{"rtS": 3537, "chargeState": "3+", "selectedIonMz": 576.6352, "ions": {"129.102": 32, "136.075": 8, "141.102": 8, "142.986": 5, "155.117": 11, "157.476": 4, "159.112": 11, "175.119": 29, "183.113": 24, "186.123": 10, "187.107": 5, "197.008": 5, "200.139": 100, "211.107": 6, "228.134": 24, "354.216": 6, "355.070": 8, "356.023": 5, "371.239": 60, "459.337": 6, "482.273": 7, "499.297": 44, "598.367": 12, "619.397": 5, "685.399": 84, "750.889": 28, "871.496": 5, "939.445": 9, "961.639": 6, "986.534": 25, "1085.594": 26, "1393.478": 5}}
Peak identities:
ion	m/z
int. SV-CO	159.112
y1	175.119
y3 2+	186.123
int. SV	187.107
a2	200.139
b2-NH3	211.107
b2	228.134
y3-NH3	354.216
y3	371.239
y4-NH3	482.273
y4	499.297
y5	598.367
y6	685.399
y14 2+	750.889
y8	871.496
y9	986.534
y10	1085.594
Best hit: NLDDGKVDSVSVQPVR [almost certain, 99%]
Modified residues: none; Molecular formula: C72H122N22O27; Error: -0.7 ppm; Explained intensity: 77%; Backbone bonds with an ion: 9 of 15; Precursor neutral mass: 1726.884 Da; Stretches of unproven order: N1-L2, D3-K6, S9-V10, P14-V15

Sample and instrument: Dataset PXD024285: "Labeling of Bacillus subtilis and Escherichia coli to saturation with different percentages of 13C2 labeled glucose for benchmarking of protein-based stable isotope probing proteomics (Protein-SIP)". The study covers Escherichia coli and Bacillus subtilis subsp. subtilis 6051-HGW. Experimental condition: strain: ATCC 6051; material: cells; medium: Bacillus minimal medium with glucose; treatment: glucose-2-13C labeling; dose: 0% 13C2 glucose (natural abundance). The peptides come from proteins digested with trypsin. MS2 spectra: HCD, acquired on Q Exactive Plus.